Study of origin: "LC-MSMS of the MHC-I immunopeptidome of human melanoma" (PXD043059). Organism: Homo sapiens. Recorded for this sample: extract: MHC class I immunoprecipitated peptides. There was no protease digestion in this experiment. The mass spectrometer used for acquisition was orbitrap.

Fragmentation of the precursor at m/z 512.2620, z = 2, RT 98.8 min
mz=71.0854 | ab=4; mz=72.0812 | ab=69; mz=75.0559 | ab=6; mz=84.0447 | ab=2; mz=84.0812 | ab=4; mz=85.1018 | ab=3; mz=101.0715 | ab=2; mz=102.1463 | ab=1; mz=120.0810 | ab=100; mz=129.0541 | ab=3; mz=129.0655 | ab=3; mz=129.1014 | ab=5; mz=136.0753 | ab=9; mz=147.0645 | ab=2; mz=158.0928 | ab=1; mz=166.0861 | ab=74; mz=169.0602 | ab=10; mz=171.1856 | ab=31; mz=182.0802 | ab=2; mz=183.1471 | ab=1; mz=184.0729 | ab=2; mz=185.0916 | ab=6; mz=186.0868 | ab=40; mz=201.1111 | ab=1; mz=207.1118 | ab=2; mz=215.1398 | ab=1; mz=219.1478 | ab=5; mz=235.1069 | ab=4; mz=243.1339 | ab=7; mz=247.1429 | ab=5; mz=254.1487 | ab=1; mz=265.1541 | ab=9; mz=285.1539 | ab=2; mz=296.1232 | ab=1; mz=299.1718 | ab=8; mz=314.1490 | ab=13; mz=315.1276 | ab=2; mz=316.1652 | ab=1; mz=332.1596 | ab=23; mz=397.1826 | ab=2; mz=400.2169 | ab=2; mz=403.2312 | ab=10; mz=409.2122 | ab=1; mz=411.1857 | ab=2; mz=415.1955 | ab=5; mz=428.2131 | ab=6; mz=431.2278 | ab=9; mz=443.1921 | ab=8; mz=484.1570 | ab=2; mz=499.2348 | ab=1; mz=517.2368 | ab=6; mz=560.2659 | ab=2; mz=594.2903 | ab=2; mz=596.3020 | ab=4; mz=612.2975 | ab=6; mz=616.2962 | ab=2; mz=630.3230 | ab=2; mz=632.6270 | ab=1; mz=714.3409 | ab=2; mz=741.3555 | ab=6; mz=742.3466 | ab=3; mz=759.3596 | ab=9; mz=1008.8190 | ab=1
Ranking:
1. GQIEPSFVF 99%
PTMs: none
Elemental formula: C49H70N10O14
Matched intensity: 75%
Bonds covered: 6 of 8
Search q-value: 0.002
Protein's organism: Homo sapiens
Fragment annotation:
imm. V: 72.0812
imm. E-18: 84.0447
imm. Q: 101.0715
imm. F: 120.0810
a2: 158.0928
y1: 166.0861
b2-17: 169.0602
int. PS: 185.0916
b2: 186.0868
int. SF-28: 207.1118
int. IE-28: 215.1398
int. SF: 235.1069
int. IE: 243.1339
y2-18: 247.1429
y2: 265.1541
b3: 299.1718
int. PSF-18: 314.1490
int. PSF: 332.1596
a4: 400.2169
b4-17: 411.1857
b4: 428.2131
int. PSFV: 431.2278
b6-18: 594.2903
y5: 596.3020
b6: 612.2975
b7-18: 741.3555
b7: 759.3596